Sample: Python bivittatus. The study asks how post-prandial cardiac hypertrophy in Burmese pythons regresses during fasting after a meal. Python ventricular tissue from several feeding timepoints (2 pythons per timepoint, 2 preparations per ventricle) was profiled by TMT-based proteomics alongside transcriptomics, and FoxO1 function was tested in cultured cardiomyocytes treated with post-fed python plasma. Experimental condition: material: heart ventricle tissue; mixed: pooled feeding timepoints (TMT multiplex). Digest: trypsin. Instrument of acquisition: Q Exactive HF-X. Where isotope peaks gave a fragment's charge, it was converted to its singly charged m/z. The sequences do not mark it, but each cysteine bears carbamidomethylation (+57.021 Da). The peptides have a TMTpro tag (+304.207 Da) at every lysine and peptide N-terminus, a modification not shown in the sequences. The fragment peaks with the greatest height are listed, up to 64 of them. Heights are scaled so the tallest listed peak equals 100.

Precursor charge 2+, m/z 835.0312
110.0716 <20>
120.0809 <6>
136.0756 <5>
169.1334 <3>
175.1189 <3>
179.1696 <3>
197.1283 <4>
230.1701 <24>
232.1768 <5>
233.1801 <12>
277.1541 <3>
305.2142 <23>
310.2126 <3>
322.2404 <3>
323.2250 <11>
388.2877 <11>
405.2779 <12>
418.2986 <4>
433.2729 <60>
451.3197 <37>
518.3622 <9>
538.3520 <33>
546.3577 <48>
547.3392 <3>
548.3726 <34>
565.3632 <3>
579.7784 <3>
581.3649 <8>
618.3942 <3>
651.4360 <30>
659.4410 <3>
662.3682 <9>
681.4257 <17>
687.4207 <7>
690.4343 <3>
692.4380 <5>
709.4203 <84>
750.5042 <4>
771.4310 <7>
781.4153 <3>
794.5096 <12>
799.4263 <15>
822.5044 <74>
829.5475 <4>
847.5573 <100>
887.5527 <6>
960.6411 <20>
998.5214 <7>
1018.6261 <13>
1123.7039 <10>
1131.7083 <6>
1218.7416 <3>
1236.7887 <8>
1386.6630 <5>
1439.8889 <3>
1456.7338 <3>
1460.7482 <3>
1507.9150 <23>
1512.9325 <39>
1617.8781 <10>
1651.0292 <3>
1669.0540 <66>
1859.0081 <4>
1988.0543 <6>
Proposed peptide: QLYLPVLSK
How sure: 0.99
Runners-up: nothing close
Mods: only the fixed ones
Chemical formula: C67[13C]14H135N13[15N]4O19
Theoretical neutral mass: 1668.0471 Da
Precursor error: +0.4 ppm
Intensity explained: 68%
Bonds covered: 8 of 8
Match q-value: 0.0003
Protein's organism: Python bivittatus
Measured neutral mass: 1668.048 Da
Ion assignments:
110.0716 <20> = none
120.0809 <6> = none
136.0756 <5> = imm(Y)
169.1334 <3> = internal-PV-CO
175.1189 <3> = none
179.1696 <3> = none
197.1283 <4> = internal-PV
230.1701 <24> = none
232.1768 <5> = none
233.1801 <12> = none
277.1541 <3> = internal-LY
305.2142 <23> = tag ion
310.2126 <3> = internal-LPV
322.2404 <3> = none
323.2250 <11> = none
388.2877 <11> = none
405.2779 <12> = a1
418.2986 <4> = none
433.2729 <60> = b1
451.3197 <37> = y1
518.3622 <9> = a2
538.3520 <33> = y2
546.3577 <48> = b2
547.3392 <3> = none
548.3726 <34> = none
565.3632 <3> = none
579.7784 <3> = none
581.3649 <8> = none
618.3942 <3> = none
651.4360 <30> = y3
659.4410 <3> = none
662.3682 <9> = none
681.4257 <17> = a3
687.4207 <7> = none
690.4343 <3> = none
692.4380 <5> = none
709.4203 <84> = b3
750.5042 <4> = y4
771.4310 <7> = none
781.4153 <3> = none
794.5096 <12> = a4
799.4263 <15> = none
822.5044 <74> = b4
829.5475 <4> = y5-H2O
847.5573 <100> = y5
887.5527 <6> = none
960.6411 <20> = y6
998.5214 <7> = none
1018.6261 <13> = b6
1123.7039 <10> = y7
1131.7083 <6> = b7
1218.7416 <3> = b8
1236.7887 <8> = y8
1386.6630 <5> = none
1439.8889 <3> = none
1456.7338 <3> = none
1460.7482 <3> = none
1507.9150 <23> = none
1512.9325 <39> = none
1617.8781 <10> = none
1651.0292 <3> = none
1669.0540 <66> = prec
1859.0081 <4> = none
1988.0543 <6> = none